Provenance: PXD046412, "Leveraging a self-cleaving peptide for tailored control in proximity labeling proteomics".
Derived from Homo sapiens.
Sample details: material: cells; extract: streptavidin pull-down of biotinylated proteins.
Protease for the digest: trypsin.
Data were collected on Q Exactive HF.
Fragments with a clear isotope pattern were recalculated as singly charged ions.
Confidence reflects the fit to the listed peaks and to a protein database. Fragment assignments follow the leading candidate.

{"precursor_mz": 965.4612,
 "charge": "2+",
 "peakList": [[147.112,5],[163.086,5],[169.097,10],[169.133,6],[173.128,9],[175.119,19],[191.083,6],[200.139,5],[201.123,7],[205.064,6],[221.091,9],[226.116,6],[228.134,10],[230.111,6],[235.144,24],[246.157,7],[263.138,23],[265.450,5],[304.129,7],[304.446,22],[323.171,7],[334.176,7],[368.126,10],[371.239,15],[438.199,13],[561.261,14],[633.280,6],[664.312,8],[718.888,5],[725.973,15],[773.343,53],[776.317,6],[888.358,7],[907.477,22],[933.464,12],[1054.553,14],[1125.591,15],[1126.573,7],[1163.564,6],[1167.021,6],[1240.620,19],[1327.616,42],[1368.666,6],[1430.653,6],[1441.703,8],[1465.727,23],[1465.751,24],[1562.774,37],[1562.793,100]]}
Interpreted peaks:
175.119,y1
1054.553,y8
1125.591,y9
1240.620,y10
1368.666,y11
1465.751,y12
1562.793,y13
221.091,b2
368.126,b3
304.129,b3-CH4SO
933.464,prec-CH4SO^2
323.171,internal-PPQ
438.199,internal-PPQD
Peptide candidates: {"YGM[Oxidation]PPQDAFTTQW[Trp->Kynurenin]LVR": 0.80}
Observed mass: 1928.908 Da